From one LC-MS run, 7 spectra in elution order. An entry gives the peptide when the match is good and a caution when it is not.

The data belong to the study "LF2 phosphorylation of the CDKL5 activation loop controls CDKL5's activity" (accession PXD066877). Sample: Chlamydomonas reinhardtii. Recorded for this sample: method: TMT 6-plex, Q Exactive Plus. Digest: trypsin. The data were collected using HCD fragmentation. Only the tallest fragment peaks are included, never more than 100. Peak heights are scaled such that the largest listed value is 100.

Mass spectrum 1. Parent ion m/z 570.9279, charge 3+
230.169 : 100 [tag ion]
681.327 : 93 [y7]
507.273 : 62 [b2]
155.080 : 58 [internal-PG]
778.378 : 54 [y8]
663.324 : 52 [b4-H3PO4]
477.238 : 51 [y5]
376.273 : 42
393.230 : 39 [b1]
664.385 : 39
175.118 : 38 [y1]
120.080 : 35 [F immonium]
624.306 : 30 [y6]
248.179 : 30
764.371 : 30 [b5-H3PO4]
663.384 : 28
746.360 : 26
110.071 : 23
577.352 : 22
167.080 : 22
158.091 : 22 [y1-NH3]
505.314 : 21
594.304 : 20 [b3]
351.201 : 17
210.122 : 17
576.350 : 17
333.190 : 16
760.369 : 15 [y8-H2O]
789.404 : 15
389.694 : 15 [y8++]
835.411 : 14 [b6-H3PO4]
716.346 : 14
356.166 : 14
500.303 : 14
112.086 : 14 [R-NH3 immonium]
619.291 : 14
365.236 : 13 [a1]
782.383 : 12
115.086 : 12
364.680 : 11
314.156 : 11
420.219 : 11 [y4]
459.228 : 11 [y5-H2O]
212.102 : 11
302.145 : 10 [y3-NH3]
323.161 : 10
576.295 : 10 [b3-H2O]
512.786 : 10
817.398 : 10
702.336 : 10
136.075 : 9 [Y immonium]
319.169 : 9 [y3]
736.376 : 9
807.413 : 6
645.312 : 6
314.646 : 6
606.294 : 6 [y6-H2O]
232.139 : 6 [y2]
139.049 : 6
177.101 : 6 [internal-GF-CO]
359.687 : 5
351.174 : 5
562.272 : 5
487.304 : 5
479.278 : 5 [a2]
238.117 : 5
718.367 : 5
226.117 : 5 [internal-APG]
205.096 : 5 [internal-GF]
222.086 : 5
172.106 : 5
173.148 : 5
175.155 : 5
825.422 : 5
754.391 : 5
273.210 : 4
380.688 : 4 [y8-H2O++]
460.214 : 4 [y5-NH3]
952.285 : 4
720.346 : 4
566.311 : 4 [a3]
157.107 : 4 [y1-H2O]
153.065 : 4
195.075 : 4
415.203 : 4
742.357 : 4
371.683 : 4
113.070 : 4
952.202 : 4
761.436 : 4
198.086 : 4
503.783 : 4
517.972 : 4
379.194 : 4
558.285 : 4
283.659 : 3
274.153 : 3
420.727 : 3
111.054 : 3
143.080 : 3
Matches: {"[+229.1629]-YNSS[+79.9663]TAPGFGTSGR": 0.90}
Molecular formula: C67[13C]4H109N19[15N]O27P
Precursor error: +0.3 ppm
Intensity explained: 57%

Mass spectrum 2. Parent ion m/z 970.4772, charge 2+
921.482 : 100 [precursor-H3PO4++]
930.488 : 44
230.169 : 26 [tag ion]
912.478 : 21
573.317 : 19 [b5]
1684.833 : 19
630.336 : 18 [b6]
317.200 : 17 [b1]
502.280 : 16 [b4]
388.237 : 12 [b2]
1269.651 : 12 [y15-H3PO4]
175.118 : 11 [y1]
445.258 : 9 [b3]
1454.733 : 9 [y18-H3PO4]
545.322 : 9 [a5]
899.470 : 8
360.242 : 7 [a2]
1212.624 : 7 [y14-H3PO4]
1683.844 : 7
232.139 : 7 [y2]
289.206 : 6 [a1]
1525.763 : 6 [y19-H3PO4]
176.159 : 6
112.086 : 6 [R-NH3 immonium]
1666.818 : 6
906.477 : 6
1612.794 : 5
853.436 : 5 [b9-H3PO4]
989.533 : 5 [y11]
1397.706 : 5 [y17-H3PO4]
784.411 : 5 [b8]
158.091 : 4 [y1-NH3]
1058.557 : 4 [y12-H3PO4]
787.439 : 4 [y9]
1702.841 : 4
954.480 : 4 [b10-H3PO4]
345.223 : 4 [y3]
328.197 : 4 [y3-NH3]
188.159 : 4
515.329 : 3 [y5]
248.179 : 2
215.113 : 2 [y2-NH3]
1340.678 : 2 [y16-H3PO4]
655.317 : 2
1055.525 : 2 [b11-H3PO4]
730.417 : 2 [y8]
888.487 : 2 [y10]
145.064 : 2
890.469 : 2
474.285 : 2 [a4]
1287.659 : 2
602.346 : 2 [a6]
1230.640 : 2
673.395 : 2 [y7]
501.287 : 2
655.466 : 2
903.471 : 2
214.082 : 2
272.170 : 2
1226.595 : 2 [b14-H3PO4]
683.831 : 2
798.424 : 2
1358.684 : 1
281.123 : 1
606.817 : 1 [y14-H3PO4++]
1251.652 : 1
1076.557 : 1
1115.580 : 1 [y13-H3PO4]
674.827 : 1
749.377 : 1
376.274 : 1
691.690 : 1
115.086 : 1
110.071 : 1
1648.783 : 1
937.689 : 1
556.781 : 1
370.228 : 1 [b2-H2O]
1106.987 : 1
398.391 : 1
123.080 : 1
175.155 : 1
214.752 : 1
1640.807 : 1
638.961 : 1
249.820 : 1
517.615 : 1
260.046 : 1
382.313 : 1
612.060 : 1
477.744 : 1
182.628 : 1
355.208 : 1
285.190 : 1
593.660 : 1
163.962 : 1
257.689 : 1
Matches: {"[+229.1629]-SAGGAGPGS[+79.9663]TTGGGTGLLGR": 0.98}
Molecular formula: C73[13C]4H132N24[15N]O31P
Precursor error: +1.8 ppm
Intensity explained: 66%
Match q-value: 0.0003

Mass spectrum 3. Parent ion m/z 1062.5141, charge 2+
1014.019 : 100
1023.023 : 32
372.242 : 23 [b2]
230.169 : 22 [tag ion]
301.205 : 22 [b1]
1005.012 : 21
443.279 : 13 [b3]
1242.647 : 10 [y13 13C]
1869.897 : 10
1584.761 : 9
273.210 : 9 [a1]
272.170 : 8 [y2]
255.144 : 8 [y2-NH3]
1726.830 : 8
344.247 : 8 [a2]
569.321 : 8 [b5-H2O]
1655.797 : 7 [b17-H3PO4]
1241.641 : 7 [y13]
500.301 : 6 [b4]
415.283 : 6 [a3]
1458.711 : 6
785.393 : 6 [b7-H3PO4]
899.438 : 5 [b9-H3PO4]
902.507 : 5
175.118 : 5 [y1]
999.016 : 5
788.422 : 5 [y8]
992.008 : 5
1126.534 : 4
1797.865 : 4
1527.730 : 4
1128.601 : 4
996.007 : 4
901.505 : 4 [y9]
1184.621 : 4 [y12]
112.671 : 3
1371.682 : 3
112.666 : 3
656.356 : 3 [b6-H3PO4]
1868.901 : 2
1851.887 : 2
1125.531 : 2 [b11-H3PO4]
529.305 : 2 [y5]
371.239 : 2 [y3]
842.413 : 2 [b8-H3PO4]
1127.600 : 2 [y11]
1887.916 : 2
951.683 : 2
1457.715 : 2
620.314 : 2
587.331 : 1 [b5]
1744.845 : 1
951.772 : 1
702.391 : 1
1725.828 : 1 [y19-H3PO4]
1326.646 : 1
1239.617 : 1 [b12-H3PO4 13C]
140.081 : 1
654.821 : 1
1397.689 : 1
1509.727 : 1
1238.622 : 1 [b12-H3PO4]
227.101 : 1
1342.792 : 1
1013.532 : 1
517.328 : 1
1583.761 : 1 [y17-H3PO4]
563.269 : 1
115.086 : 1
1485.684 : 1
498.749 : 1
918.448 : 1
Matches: {"[+229.1629]-AAAGSS[+79.9663]EGGPELSATGTVPR": 0.50, "[+229.1629]-AAAGS[+79.9663]SEGGPELSATGTVPR": 0.45}
Same sequence; the site is what is uncertain.

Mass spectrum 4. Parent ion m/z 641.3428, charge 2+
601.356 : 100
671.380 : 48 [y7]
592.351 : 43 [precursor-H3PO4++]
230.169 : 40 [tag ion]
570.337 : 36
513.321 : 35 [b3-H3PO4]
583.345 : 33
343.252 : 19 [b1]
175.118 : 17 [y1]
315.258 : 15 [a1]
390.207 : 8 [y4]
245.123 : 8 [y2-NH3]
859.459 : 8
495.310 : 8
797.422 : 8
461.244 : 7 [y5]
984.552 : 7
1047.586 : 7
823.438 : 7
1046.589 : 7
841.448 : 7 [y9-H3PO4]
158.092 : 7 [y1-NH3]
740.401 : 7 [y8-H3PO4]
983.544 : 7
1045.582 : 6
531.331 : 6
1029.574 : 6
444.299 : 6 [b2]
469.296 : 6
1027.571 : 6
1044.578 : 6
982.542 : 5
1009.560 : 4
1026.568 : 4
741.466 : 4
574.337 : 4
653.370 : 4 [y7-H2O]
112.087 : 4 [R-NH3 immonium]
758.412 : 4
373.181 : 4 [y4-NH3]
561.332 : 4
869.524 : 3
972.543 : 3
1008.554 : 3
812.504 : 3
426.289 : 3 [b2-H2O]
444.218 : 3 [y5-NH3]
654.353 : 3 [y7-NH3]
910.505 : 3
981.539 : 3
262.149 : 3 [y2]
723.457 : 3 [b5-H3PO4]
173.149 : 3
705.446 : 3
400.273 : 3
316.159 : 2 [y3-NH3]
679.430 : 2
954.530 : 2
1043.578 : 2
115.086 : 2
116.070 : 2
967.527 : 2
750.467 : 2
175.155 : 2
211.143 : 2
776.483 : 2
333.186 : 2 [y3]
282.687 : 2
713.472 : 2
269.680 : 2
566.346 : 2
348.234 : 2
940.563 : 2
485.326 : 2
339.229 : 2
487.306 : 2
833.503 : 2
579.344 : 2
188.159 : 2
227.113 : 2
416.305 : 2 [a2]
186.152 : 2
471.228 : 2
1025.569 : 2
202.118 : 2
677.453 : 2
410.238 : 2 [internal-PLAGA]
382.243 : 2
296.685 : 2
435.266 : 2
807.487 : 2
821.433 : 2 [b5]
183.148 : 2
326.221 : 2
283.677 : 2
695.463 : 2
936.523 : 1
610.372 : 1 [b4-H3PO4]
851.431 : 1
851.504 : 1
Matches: {"[+229.1629]-LTS[+79.9663]PLAGASR": 0.98}
Molecular formula: C49[13C]4H94N14[15N]O19P
Precursor error: +1.4 ppm
Intensity explained: 44%

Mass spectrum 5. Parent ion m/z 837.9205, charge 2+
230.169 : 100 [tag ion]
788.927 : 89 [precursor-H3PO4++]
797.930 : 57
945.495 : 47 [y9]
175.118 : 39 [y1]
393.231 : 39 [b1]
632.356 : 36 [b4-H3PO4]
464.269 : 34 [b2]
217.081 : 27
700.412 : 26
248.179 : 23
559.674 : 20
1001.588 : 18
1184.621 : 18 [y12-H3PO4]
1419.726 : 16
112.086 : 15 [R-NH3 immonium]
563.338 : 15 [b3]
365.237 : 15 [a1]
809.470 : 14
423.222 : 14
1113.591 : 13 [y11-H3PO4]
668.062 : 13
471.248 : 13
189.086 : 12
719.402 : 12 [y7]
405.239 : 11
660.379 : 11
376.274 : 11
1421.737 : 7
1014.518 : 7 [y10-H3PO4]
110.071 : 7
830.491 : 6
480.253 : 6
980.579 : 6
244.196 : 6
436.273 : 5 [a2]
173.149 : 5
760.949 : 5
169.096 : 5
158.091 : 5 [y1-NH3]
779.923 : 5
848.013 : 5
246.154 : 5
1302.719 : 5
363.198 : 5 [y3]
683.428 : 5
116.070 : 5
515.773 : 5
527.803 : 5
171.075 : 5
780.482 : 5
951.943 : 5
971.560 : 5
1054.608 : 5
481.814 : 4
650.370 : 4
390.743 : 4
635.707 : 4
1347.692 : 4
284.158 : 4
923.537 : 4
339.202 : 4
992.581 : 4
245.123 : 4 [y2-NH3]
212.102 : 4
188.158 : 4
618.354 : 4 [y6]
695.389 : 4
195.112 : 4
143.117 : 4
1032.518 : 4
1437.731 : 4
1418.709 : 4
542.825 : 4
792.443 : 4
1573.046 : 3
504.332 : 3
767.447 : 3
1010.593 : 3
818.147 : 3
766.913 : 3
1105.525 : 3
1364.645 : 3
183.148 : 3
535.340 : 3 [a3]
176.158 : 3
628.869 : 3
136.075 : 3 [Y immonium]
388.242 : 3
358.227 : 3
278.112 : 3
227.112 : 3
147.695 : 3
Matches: {"[+229.1629]-YAVS[+79.9663]PETAALTSR": 0.99}
Molecular formula: C67[13C]4H117N17[15N]O26P
Precursor error: +2.1 ppm
Intensity explained: 49%
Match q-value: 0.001

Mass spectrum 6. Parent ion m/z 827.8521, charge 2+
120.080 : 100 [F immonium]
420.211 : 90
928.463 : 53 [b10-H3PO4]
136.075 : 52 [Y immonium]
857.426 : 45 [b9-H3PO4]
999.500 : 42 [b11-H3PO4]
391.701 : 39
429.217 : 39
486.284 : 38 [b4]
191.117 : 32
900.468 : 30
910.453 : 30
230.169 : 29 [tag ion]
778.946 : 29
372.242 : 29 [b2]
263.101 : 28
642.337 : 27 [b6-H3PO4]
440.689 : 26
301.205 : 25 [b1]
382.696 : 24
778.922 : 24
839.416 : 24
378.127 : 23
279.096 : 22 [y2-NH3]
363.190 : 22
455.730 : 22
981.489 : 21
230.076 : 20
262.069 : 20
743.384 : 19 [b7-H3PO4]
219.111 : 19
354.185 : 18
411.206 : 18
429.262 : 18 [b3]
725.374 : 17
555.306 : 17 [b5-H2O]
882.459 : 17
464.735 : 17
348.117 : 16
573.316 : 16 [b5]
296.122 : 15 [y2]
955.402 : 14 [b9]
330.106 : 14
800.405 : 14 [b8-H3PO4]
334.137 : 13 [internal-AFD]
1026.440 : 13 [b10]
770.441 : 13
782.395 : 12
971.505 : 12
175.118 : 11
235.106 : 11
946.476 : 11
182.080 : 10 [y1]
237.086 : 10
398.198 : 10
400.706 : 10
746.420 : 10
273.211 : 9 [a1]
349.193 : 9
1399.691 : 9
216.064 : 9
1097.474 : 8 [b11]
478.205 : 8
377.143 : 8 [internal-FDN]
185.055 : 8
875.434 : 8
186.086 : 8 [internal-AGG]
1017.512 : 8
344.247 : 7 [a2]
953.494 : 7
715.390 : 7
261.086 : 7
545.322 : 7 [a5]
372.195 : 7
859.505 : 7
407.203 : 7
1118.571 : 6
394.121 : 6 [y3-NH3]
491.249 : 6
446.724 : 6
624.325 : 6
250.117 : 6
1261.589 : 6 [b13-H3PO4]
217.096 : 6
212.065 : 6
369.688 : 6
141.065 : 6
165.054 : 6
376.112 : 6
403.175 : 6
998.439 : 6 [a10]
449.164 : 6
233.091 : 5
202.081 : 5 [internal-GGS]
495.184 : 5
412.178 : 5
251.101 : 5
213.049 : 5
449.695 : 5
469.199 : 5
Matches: {"[+229.1629]-AAGGSS[+79.9663]TGGAAFDNY": 0.85, "[+229.1629]-AAGGSST[+79.9663]GGAAFDNY": 0.10}
Same sequence; the site is what is uncertain.
Molecular formula: C64[13C]4H101N17[15N]O28P
Precursor error: +1.3 ppm
Intensity explained: 41%
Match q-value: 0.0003

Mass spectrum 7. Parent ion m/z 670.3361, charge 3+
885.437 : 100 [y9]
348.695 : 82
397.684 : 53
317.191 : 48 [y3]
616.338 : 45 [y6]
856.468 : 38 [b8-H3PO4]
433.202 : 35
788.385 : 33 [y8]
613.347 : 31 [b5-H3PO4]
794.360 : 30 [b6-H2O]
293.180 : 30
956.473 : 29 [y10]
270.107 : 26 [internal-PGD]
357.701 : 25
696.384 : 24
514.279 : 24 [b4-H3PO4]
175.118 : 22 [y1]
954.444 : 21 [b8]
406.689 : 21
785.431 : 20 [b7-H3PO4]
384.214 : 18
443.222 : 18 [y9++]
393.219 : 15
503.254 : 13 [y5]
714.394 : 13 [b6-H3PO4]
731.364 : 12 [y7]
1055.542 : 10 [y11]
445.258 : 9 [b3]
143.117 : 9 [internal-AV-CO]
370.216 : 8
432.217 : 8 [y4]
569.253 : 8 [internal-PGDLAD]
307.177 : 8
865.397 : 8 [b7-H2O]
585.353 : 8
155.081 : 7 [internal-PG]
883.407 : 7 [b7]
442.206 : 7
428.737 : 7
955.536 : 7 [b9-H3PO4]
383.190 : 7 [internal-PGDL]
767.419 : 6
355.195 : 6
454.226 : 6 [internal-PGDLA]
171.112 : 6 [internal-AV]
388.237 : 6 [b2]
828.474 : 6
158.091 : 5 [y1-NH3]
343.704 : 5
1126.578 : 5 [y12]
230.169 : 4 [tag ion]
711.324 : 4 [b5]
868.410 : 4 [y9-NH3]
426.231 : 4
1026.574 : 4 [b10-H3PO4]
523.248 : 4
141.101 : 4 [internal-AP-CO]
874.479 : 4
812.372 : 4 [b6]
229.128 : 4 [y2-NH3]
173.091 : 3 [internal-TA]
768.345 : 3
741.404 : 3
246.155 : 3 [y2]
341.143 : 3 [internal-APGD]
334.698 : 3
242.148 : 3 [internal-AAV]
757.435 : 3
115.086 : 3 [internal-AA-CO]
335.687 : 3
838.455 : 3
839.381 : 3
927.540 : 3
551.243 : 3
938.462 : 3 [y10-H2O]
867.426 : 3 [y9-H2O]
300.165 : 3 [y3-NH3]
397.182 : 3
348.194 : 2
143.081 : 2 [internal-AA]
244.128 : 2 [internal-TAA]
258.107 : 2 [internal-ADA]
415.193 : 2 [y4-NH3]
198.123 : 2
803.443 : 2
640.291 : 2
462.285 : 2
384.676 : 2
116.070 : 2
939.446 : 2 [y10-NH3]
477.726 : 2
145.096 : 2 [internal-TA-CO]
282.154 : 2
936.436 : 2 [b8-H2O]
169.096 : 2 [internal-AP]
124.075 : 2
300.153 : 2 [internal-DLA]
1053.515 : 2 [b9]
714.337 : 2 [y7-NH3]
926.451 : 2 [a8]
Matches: {"[+229.1629]-SAGS[+79.9663]VTAAVAPGDLADAAR": 0.99}
Molecular formula: C78[13C]4H139N23[15N]O32P
Precursor error: +1.8 ppm
Intensity explained: 62%
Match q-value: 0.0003